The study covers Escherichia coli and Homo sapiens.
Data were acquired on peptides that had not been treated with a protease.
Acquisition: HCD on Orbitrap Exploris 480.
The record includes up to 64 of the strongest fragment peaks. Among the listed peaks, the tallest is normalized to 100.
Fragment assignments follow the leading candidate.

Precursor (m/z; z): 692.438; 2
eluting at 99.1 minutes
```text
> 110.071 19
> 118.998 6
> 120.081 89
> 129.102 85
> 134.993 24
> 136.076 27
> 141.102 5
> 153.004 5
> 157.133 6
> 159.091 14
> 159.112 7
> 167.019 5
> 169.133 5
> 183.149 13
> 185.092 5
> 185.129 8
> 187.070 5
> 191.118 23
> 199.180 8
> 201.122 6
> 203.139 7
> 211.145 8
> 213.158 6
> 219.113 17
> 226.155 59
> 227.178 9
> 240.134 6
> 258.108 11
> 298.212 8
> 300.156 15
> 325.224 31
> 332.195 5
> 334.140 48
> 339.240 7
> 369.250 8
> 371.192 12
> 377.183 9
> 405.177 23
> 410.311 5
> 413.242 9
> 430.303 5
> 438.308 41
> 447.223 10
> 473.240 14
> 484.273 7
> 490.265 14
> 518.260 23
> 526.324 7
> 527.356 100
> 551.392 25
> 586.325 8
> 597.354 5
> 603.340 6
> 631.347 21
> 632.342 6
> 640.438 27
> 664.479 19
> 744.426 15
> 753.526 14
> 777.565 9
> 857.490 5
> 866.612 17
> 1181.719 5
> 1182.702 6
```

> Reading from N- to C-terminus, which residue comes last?
Alanine, A.

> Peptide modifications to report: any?
Nope.

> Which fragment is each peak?
203.14 y2+
430.30 y4+
527.36 y5+
640.44 y6+
753.53 y7+
866.61 y8+
219.11 b2+
334.14 b3+
405.18 b4+
518.26 b5+
631.35 b6+
744.43 b7+
1181.72 b11+
185.13 y2-H2O+
191.12 a2+
377.18 a4+
490.27 a5+
183.15 int IP-CO
187.07 int AD
211.15 int IP
213.16 int VL
226.16 int PK
258.11 int ADA
298.21 int ALL
300.16 int DAL
325.22 int PKV
339.24 int IPK
371.19 int ADAL
413.24 int DALL
438.31 int IPKV
120.08 imm(F)

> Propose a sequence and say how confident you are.
#1 FADALLIIPKVLA | 0.90

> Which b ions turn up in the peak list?
b2, b3, b4, b5, b6, b7 and b11.

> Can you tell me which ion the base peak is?
m/z 527.356 is identified as y5+, representing the last 5 residues (PKVLA), charge 1+.

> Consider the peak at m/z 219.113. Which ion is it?
At m/z 219.113 the ion is b2+, which denotes the first 2 residues (FA), charge 1+.

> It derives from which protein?
T-complex protein 1 subunit zeta (CCT6A, P40227, Homo sapiens), residues 440 to 452 (not unique: other genes encoding it, 1).